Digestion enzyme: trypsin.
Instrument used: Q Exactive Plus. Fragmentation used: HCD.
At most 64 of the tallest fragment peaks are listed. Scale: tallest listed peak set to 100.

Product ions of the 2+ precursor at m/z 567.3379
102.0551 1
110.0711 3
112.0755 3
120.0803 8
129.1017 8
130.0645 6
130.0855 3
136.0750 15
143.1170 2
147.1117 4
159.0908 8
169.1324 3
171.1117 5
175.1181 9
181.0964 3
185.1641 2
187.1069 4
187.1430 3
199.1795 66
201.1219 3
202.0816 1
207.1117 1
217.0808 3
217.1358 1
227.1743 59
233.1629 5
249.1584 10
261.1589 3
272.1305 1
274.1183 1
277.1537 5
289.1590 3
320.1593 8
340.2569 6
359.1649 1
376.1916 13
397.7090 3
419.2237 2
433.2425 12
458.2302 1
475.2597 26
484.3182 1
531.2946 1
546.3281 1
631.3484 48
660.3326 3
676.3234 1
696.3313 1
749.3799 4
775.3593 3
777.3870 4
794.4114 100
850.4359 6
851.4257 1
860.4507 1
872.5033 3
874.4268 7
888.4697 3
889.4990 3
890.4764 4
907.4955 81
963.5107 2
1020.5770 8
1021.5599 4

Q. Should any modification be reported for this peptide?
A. Yes, the following: formylation on K5.

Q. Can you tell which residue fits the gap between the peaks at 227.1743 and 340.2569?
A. Observed 113.0826, residue mass 113.0841, matched to leucine or isoleucine (L/I).

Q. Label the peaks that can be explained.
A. immonium Y = 136.0750; y1 = 175.1181; VS internal = 187.1069; a2 = 199.1795; SN internal = 202.0816; b2 = 227.1743; IY-CO internal = 249.1584; y2-NH3 = 272.1305; IY internal = 277.1537; y2 = 289.1590; YK[Formyl] internal = 320.1593; b3 = 340.2569; y3-NH3 = 359.1649; y3 = 376.1916; y6^2 = 397.7090; YK[Formyl]V internal = 419.2237; IYK[Formyl] internal = 433.2425; y4-NH3 = 458.2302; y4 = 475.2597; LIYK[Formyl] internal = 546.3281; y5 = 631.3484; y6-NH3 = 777.3870; y6 = 794.4114; y7 = 907.4955; y8 = 1020.5770

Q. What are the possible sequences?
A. LLIYK[Formyl]VSNR
ID confidence: fairly high, 90%
Other possibilities: none close

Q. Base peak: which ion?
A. At m/z 794.4114: y6, corresponding to the last 6 residues (YKVSNR), charge 1+.

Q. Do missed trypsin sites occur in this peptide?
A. Missed cleavages: none.